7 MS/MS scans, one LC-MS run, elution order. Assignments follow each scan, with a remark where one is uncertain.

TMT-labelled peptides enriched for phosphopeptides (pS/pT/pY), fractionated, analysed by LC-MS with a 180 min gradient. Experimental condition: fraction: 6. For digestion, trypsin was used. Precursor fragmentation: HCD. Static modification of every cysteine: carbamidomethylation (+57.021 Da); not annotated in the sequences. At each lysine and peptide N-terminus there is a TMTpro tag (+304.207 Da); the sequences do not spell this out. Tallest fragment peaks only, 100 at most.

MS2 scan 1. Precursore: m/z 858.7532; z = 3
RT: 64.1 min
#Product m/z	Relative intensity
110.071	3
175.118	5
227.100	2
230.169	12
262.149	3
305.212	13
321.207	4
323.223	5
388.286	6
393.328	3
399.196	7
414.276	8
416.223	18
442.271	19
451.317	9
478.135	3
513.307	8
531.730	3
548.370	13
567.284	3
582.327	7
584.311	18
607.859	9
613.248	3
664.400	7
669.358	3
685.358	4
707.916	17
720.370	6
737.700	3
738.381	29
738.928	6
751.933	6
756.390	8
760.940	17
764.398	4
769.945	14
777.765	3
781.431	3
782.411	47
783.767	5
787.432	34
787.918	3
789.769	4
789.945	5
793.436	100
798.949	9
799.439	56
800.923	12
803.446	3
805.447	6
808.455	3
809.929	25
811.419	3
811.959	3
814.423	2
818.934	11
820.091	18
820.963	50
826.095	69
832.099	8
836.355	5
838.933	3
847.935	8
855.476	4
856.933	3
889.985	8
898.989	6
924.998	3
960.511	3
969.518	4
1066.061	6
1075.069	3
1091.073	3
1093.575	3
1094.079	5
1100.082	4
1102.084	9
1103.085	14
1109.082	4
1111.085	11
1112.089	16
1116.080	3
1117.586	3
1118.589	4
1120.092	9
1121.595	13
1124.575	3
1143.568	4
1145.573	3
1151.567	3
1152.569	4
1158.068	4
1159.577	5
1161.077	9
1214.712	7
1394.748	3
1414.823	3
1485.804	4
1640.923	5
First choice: HAS[Phospho]SS[Phospho]PESLKPTPAPGSR
P(correct): 95%
Competing matches: HASS[Phospho]S[Phospho]PESLKPTPAPGSR (prob. 5%)
Calculated mass: 2573.2537 Da | Precursor neutral mass: 2573.238 Da
Assigned peaks under the best match: 175.118 y1+; 262.149 y2+; 416.223 y4+; 584.311 y6+; 685.358 y7+; 782.411 y8+; 1214.712 y9+; 607.859 y9++; 664.400 y10++; 1414.823 y11+; 707.916 y11++; 1640.923 y13+; 820.963 y13++; 442.271 b1+; 513.307 b2+; 399.196 y4-NH3+; 567.284 y6-NH3+; 764.398 y8-H2O+; 811.959 y13-H2O++; 855.476 y14-H3PO4++; 898.989 y15-H3PO4++; 582.327 b3-H3PO4+; 669.358 b4-H3PO4+; 836.355 b5-H3PO4+; 531.730 b7-H3PO4++; 847.935 b10-H3PO4++; 414.276 a1+; 826.095 precursor-H3PO4+++; 110.071 H immonium; 305.212 whole tag

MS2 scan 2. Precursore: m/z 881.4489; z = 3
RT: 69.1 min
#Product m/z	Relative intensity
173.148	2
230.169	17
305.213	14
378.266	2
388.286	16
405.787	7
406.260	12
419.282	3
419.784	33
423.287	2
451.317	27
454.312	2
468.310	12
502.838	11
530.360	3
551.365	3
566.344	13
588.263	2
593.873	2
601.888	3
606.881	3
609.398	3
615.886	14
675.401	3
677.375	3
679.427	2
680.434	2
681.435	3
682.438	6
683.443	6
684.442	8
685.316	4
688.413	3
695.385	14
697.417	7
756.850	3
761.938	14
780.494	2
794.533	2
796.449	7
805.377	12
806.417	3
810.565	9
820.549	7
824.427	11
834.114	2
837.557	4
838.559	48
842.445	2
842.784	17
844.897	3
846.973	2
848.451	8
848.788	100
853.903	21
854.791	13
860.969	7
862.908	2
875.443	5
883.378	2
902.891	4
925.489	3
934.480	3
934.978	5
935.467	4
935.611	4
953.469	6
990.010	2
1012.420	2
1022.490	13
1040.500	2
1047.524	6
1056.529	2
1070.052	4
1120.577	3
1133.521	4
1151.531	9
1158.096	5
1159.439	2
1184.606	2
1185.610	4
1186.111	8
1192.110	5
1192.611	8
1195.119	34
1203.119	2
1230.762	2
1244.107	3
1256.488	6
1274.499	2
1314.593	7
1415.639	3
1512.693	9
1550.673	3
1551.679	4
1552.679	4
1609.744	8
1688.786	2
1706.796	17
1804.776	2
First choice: TKPPPTYES[Phospho]EEEDK
P(correct): 99%
Competing matches: none in contention
Calculated mass: 2641.3346 Da | Precursor neutral mass: 2641.325 Da
Assigned peaks: 451.317 y1+; 566.344 y2+; 695.385 y3+; 824.427 y4+; 953.469 y5+; 1804.776 y12+; 902.891 y12++; 406.260 b1+; 838.559 b2+; 419.784 b2++; 935.611 b3+; 468.310 b3++; 1230.762 b6+; 615.886 b6++; 697.417 b7++; 761.938 b8++; 677.375 y3-H2O+; 806.417 y4-H2O+; 935.467 y5-H2O+; 1022.490 y6-H3PO4+; 1151.531 y7-H3PO4+; 1314.593 y8-H3PO4+; 1415.639 y9-H3PO4+; 1512.693 y10-H3PO4+; 756.850 y10-H3PO4++; 1609.744 y11-H3PO4+; 805.377 y11-H3PO4++; 1706.796 y12-H3PO4+; 853.903 y12-H3PO4++; 1070.052 y13-H3PO4++; 820.549 b2-H2O+; 606.881 b6-H2O++; 688.413 b7-H2O++; 796.449 b9-H3PO4++; 860.969 b10-H3PO4++; 925.489 b11-H3PO4++; 990.010 b12-H3PO4++; 1047.524 b13-H3PO4++; 378.266 a1+; 810.565 a2+; 848.788 precursor-H3PO4+++; 875.443 precursor-H2O+++; 530.360 internal KP; 588.263 internal PPTYE; 685.316 internal PPPTYE; 305.213 whole tag

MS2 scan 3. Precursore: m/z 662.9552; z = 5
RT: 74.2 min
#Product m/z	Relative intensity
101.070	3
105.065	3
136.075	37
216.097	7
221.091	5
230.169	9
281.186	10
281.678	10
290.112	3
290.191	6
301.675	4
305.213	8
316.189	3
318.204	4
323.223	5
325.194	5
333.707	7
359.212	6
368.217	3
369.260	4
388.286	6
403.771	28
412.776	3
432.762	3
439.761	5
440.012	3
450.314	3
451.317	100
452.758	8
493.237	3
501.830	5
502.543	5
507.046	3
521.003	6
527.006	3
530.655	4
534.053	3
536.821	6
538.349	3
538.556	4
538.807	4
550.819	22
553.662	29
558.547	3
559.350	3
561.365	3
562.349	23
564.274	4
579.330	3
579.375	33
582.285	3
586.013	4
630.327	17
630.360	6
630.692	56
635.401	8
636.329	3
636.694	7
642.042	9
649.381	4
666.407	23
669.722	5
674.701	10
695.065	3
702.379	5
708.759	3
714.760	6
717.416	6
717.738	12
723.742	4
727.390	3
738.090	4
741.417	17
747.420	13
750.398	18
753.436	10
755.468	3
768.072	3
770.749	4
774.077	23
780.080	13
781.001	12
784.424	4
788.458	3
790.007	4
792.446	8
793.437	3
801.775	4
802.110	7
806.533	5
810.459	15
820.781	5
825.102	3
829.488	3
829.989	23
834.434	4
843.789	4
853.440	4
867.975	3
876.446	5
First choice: KS[Phospho]PVGKS[Phospho]PPATGSAYGSSQK
P(correct): 80%
Competing matches: KS[Phospho]PVGKSPPATGS[Phospho]AYGSSQK (prob. 10%); KS[Phospho]PVGKSPPAT[Phospho]GSAYGSSQK (prob. 5%)
Precursor neutral mass: 3309.740 Da
Assigned peaks under the best match: 451.317 y1+; 579.375 y2+; 290.191 y2++; 666.407 y3+; 333.707 y3++; 753.436 y4+; 810.459 y5+; 369.260 b1++; 452.758 b2++; 550.819 b4++; 579.330 b5++; 530.655 b6+++; 674.701 b10+++; 727.390 b12+++; 780.080 b14+++; 834.434 b15+++; 853.440 b16+++; 561.365 y2-H2O+; 562.349 y2-NH3+; 281.678 y2-NH3++; 649.381 y3-NH3+; 325.194 y3-NH3++; 368.217 y4-H2O++; 792.446 y5-H2O+; 793.437 y5-NH3+; 636.329 y10-H2O++; 806.533 b2-H3PO4+; 403.771 b2-H3PO4++; 501.830 b4-H3PO4++; 829.989 b7-H3PO4++; 216.097 internal SQ; 221.091 internal YG; 101.070 Q immonium; 136.075 Y immonium; 305.213 whole tag

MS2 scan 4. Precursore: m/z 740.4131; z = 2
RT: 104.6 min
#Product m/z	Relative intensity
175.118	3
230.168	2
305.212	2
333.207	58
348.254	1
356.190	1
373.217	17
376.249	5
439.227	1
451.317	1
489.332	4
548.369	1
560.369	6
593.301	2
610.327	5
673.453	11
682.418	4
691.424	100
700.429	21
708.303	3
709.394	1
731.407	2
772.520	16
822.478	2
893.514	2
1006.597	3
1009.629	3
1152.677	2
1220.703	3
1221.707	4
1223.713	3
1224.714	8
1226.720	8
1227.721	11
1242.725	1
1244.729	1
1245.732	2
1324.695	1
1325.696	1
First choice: ALALVPGT[Phospho]PTR
P(correct): 98%
Competing matches: none in contention
Calculated mass: 1478.8183 Da | Precursor neutral mass: 1478.812 Da
Assigned peaks: 175.118 y1+; 373.217 y3+; 708.303 y6+; 376.249 b1+; 489.332 b2+; 560.369 b3+; 673.453 b4+; 772.520 b5+; 356.190 y3-NH3+; 610.327 y6-H3PO4+; 709.394 y7-H3PO4+; 822.478 y8-H3PO4+; 893.514 y9-H3PO4+; 1006.597 y10-H3PO4+; 1009.629 b8-H3PO4+; 348.254 a1+; 691.424 precursor-H3PO4++; 731.407 precursor-H2O++; 305.212 whole tag

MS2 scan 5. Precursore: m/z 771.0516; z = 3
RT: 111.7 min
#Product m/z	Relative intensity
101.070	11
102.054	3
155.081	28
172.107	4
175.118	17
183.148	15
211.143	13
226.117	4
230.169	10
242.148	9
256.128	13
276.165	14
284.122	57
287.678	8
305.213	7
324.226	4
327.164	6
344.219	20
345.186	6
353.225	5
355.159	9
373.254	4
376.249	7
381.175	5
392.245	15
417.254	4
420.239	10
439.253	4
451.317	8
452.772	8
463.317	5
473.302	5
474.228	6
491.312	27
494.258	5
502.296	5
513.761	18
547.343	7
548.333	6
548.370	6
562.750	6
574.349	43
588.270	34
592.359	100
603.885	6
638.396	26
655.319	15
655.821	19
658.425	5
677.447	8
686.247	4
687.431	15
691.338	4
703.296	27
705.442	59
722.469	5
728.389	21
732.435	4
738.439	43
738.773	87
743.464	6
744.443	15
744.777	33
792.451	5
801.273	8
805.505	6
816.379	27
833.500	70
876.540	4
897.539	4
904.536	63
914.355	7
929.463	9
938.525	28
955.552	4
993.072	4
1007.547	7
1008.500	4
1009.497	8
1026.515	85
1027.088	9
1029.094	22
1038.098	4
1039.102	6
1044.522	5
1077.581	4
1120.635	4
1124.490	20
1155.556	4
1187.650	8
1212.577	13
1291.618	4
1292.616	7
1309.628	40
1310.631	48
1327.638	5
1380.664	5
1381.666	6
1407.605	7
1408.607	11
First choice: SVTIQAPGEPLLDNES[Phospho]TR
P(correct): 95%
Competing matches: none in contention
Calculated mass: 2310.1429 Da | Precursor neutral mass: 2310.133 Da
Assigned peaks: 175.118 y1+; 276.165 y2+; 686.247 y5+; 801.273 y6+; 914.355 y7+; 1124.490 y9+; 562.750 y9++; 1407.605 y12+; 392.245 b1+; 491.312 b2+; 592.359 b3+; 705.442 b4+; 833.500 b5+; 904.536 b6+; 1187.650 b9+; 345.186 y3-H3PO4+; 474.228 y4-H3PO4+; 588.270 y5-H3PO4+; 703.296 y6-H3PO4+; 816.379 y7-H3PO4+; 929.463 y8-H3PO4+; 1026.515 y9-H3PO4+; 513.761 y9-H3PO4++; 1155.556 y10-H3PO4+; 1212.577 y11-H3PO4+; 1309.628 y12-H3PO4+; 655.319 y12-H3PO4++; 1380.664 y13-H3PO4+; 473.302 b2-H2O+; 574.349 b3-H2O+; 687.431 b4-H2O+; 463.317 a2+; 677.447 a4+; 805.505 a5+; 876.540 a6+; 155.081 internal PG; 183.148 internal PL-CO; 211.143 internal PL; 226.117 internal APG; 242.148 internal IQ; 284.122 internal PGE; 324.226 internal PLL; 355.159 internal APGE; 381.175 internal PGEP; 439.253 internal PLLD; 494.258 internal PGEPL; 101.070 Q immonium; 102.054 E immonium; 305.213 whole tag; 655.821 y12-H3PO4++ 13C; 1310.631 y12-H3PO4+ 13C; 1381.666 y13-H3PO4+ 13C; 1408.607 y12+ 13C

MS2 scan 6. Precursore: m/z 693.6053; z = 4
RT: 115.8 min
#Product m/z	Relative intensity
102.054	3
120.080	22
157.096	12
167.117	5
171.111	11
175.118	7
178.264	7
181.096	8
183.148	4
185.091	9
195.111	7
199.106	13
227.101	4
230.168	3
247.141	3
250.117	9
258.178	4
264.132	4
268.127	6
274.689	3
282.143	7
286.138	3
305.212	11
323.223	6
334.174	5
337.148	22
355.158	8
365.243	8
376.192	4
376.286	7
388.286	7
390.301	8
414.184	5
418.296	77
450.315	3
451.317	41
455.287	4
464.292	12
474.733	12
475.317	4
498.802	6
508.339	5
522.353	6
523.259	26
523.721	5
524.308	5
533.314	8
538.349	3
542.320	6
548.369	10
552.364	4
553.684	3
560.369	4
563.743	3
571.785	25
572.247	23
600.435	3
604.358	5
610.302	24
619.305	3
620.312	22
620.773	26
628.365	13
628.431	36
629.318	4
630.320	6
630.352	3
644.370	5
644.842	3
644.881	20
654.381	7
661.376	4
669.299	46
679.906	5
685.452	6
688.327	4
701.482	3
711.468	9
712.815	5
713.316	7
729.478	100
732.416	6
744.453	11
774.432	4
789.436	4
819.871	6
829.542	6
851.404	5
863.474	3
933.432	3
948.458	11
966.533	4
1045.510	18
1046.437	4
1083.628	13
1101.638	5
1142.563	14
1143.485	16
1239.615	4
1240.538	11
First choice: IPITPTSSFVSPPPPTAS[Phospho]PHSNR
P(correct): 90%
Competing matches: IPITPTSSFVSPPPPT[Phospho]ASPHSNR (prob. 5%)
Calculated mass: 2770.4016 Da | Precursor neutral mass: 2770.392 Da
Assigned peaks under the best match: 175.118 y1+; 376.192 y3+; 610.302 y5+; 1046.437 y9+; 523.721 y9++; 1143.485 y10+; 572.247 y10++; 1240.538 y11+; 620.773 y11++; 414.184 y11+++; 669.299 y12++; 712.815 y13++; 418.296 b1+; 628.431 b3+; 729.478 b4+; 1101.638 b8+; 851.404 y8-H3PO4+; 948.458 y9-H3PO4+; 474.733 y9-H3PO4++; 1045.510 y10-H3PO4+; 523.259 y10-H3PO4++; 1142.563 y11-H3PO4+; 571.785 y11-H3PO4++; 1239.615 y12-H3PO4+; 620.312 y12-H3PO4++; 711.468 b4-H2O+; 1083.628 b8-H2O+; 390.301 a1+; 600.435 a3+; 701.482 a4+; 157.096 internal SP-CO; 167.117 internal PP-CO; 171.111 internal TP-CO; 181.096 internal TP-H2O; 185.091 internal SP; 195.111 internal PP; 199.106 internal TP; 247.141 internal FV; 264.132 internal SPP-H2O; 268.127 internal PTS-H2O; 282.143 internal SPP; 286.138 internal PTS; 334.174 internal SFV; 619.305 internal PTSSFV; 120.080 F immonium; 305.212 whole tag; 713.316 y13++ 13C

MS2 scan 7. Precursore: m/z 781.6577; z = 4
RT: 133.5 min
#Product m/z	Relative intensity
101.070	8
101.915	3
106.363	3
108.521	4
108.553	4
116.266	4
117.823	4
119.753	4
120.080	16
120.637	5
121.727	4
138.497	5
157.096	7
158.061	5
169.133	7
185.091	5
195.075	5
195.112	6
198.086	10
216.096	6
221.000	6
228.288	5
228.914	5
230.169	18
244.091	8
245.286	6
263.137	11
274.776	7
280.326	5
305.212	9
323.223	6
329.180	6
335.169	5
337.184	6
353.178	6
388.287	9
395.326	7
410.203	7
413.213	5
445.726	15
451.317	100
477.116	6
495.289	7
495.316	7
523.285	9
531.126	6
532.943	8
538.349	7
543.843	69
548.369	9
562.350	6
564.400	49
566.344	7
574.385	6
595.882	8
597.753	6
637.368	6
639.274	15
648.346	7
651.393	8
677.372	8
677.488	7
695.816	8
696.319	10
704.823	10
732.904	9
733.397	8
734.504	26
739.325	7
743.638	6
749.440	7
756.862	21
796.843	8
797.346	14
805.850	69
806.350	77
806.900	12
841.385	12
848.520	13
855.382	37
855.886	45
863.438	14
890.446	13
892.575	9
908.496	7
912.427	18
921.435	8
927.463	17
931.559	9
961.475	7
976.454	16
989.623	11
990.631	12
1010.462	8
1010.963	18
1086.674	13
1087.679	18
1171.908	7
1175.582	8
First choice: RSDSSGGY[Phospho]TLSDVIQSPPSAGLLK
P(correct): 75%
Competing matches: RSDSS[Phospho]GGYTLSDVIQSPPSAGLLK (prob. 10%); RSDSSGGYT[Phospho]LSDVIQSPPSAGLLK (prob. 5%)
Precursor neutral mass: 3122.602 Da
Assigned peaks under the best match: 451.317 y1+; 564.400 y2+; 677.488 y3+; 734.504 y4+; 892.575 y6+; 989.623 y7+; 495.316 y7++; 1086.674 y8+; 543.843 y8++; 597.753 b8++; 704.823 b10++; 805.850 b12++; 855.382 b13++; 639.274 b9-H2O++; 695.816 b10-H2O++; 739.325 b11-H2O++; 796.843 b12-H2O++; 1010.462 b16-H2O++; 1010.963 b16-NH3++; 157.096 internal SP-CO; 185.091 internal SP; 195.112 internal PP; 198.086 internal QS-H2O; 216.096 internal QS; 329.180 internal IQS; 353.178 internal PPSA; 410.203 internal QSPP; 523.285 internal PPSAGL; 101.070 Q immonium; 305.212 whole tag; 696.319 b10-H2O++ 13C; 797.346 b12-H2O++ 13C; 806.350 b12++ 13C; 855.886 b13++ 13C; 990.631 y7+ 13C